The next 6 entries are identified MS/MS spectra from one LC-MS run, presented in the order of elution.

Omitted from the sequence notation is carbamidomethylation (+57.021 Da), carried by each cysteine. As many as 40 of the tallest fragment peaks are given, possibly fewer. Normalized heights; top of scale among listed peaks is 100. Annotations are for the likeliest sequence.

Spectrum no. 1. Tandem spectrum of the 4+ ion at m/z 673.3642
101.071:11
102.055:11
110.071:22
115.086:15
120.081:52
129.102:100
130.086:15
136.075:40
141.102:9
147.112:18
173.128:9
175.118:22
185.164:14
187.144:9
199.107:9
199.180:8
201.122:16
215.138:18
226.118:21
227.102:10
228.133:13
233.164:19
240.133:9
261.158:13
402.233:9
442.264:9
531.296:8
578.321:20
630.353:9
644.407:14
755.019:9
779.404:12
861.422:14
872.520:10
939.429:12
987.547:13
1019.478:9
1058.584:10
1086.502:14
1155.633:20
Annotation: 147.112 y1 | 644.407 y5 | 872.520 y7 | 987.547 y8 | 1058.584 y9 | 1155.633 y10 | 578.321 y10(2+) | 129.102 y1-H2O | 130.086 y1-NH3 | 531.296 b9-H2O(2+) | 101.071 imm(Q) | 102.055 imm(E) | 110.071 imm(H)
Best hit: KLVEHSEQKVEDLPADDILRVEK (fairly high, 90%)
Protein: Dysferlin (DYSF, O75923) | Residues the ladder does not order: K1-L13, D17-I18, L19-E22

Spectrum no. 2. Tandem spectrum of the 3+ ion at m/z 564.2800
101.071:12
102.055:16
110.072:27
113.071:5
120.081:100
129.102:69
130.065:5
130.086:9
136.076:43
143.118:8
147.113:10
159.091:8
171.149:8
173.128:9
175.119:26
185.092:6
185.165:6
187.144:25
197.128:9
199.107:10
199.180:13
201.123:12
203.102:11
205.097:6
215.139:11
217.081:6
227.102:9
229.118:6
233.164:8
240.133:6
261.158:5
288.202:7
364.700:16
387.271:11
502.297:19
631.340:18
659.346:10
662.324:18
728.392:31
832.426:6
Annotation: 175.119 y1 | 288.202 y2 | 387.271 y3 | 502.297 y4 | 631.340 y5 | 728.392 y6 | 364.700 y6(2+) | 205.097 b2 | 102.055 imm(E) | 120.081 imm(F)
Best hit: FGEKLN[Deamidated]GTDPEDVIR (high, 99%)
Residues the ladder does not order: F1-G2, E3-D9

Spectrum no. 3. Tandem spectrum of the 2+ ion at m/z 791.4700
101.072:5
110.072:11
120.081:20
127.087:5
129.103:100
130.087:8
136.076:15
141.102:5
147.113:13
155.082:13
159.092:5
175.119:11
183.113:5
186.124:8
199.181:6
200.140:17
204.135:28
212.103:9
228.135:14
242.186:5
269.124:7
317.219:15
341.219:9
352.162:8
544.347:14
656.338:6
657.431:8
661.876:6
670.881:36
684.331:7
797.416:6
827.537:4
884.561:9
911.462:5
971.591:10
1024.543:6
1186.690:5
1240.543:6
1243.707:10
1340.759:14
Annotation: 147.113 y1 | 204.135 y2 | 317.219 y3 | 544.347 y6 | 657.431 y7 | 827.537 y9 | 884.561 y10 | 971.591 y11 | 1186.690 y14 | 1243.707 y15 | 1340.759 y16 | 670.881 y16(2+) | 242.186 b2 | 129.103 y1-H2O | 130.087 y1-NH3 | 186.124 y2-H2O | 661.876 y16-H2O(2+) | 212.103 internal-PGG | 228.135 internal-GGL | 269.124 internal-PGGG | 341.219 internal-GGLL
Best hit: LKPGGGTSGGLLGGLLGK (high, 99%)
Protein: BPI fold-containing family A member 1 (BPIFA1, Q9NP55) | Residues the ladder does not order: L1-K2, G5-T7, G10-L11, G13-L15

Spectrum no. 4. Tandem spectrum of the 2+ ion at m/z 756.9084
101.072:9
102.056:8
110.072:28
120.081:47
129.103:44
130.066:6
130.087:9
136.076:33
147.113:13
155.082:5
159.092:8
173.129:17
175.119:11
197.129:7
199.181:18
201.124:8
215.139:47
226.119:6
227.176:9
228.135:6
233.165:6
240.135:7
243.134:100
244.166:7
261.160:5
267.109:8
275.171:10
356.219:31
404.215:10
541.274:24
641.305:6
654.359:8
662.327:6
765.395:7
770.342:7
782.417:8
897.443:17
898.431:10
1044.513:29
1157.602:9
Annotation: 147.113 y1 | 275.171 y3 | 404.215 y4 | 541.274 y5 | 654.359 y6 | 782.417 y7 | 897.443 y8 | 1044.513 y9 | 1157.602 y10 | 243.134 b2 | 356.219 b3 | 129.103 y1-H2O | 130.087 y1-NH3 | 201.124 y2-NH3 | 765.395 y7-NH3 | 215.139 a2 | 199.181 internal-LL-CO | 227.176 internal-LL | 233.165 internal-LF-CO | 261.160 internal-LF | 267.109 internal-HE | 101.072 imm(Q) | 102.056 imm(E) | 110.072 imm(H) | 120.081 imm(F)
Best hit: LELLFDQLHEGAK (high, 99%)
Protein: Protein-L-isoaspartate(D-aspartate) O-methyltransferase (PCMT1, P22061) | Residues the ladder does not order: L1-E2, G11-A12

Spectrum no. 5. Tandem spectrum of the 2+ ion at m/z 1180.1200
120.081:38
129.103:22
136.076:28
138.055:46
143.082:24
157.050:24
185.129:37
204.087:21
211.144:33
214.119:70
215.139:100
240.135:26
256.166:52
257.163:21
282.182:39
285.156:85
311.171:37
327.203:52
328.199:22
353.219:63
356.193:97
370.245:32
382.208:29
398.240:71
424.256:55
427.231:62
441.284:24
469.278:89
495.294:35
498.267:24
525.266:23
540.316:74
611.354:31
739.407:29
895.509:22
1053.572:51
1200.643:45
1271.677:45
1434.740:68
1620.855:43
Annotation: 215.139 y2 | 895.509 y9 | 1053.572 y11 | 1200.643 y12 | 1271.677 y13 | 1434.740 y14 | 185.129 b2 | 256.166 b3 | 327.203 b4 | 398.240 b5 | 469.278 b6 | 540.316 b7 | 611.354 b8 | 739.407 b9 | 1620.855 b17 | 370.245 a5 | 441.284 a6 | 143.082 internal-AA | 211.144 internal-PL | 214.119 internal-AAA | 282.182 internal-PLA | 285.156 internal-AAAA | 525.266 internal-PLAGGE | 120.081 imm(F) | 136.076 imm(Y)
Best hit: LAAAAAAAQSVYAFSARPLAGGEPV (high, 99%)
Protein: Glutathione peroxidase 1 (GPX1, P07203) | Residues the ladder does not order: L1-A2, S10-V11, S15-A16, P18-E23, P24-V25

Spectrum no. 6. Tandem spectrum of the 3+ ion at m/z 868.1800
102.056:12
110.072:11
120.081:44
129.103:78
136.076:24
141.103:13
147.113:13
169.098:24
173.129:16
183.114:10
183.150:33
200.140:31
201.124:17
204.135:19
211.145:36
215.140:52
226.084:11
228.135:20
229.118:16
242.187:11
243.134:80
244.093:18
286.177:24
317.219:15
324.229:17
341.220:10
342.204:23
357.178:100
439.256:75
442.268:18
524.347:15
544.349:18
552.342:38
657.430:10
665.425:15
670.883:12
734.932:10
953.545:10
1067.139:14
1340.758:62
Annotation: 147.113 y1 | 204.135 y2 | 317.219 y3 | 544.349 y6 | 657.430 y7 | 1340.758 y16 | 670.883 y16(2+) | 734.932 y17(2+) | 1067.139 y23(2+) | 243.134 b2 | 357.178 b3 | 129.103 y1-H2O | 215.140 a2 | 228.135 internal-GGL | 324.229 internal-LPL | 341.220 internal-GGLL | 342.204 internal-LLD | 439.256 internal-PLLD | 552.342 internal-PLLDI | 665.425 internal-PLLDIL | 102.056 imm(E)
Best hit: LENLPLLDILKPGGGTSGGLLGGLLGK (fairly high, 90%)
Protein: BPI fold-containing family A member 1 (BPIFA1, Q9NP55) | Residues the ladder does not order: L1-E2, P5-L10, P12-L20, G22-L24

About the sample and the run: The origin of the sample is Homo sapiens. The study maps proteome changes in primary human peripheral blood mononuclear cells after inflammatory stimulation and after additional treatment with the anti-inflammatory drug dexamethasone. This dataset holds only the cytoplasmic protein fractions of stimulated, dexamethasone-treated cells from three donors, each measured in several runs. Recorded for this sample: material: peripheral blood mononuclear cells; treatment: inflammatory stimulation plus dexamethasone; extract: cytoplasmic proteins. Fragmentation by HCD.